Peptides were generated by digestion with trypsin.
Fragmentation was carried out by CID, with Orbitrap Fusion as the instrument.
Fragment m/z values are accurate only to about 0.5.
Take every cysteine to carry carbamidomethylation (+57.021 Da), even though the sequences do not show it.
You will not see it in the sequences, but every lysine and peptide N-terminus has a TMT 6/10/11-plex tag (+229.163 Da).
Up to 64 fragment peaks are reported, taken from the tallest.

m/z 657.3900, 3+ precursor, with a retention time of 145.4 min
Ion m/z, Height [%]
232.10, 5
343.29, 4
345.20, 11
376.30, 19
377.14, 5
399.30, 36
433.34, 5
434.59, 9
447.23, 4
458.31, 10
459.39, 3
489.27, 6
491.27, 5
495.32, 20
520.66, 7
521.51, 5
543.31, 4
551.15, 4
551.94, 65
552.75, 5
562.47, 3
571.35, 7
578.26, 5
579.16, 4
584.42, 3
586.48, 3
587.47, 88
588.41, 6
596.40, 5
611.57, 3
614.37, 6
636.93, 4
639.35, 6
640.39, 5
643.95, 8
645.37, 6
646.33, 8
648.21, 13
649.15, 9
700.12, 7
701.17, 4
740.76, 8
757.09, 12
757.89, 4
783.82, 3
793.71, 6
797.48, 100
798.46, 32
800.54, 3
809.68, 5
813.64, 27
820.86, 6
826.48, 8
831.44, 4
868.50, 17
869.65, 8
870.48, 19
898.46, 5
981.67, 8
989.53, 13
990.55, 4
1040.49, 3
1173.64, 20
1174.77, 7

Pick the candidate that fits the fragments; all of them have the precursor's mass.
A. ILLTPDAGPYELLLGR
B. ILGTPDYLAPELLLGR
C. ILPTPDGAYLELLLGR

Option B: ILGTPDYLAPELLLGR.

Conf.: 99%
Peak assignments:
232.10  y(2)+
343.29  b(1)+
345.20  y(3)+
399.30  y(7)++
434.59  y(8)++
458.31  y(4)+
459.39  y(4)+ M+1
491.27  y(9)++
495.32  b(3)-H2O+
551.94  b(8)++
571.35  y(5)+
587.47  b(9)++
596.40  b(4)-H2O+
614.37  b(4)+
757.09  b(12)++
797.48  y(7)+
798.46  y(7)+ M+1
813.64  b(13)++
826.48  b(6)+
868.50  y(8)+
869.65  y(8)+ M+1
870.48  b(14)++
898.46  b(15)++
981.67  y(9)+
989.53  b(7)+
990.55  b(7)+ M+1
1173.64  b(9)+
1174.77  b(9)+ M+1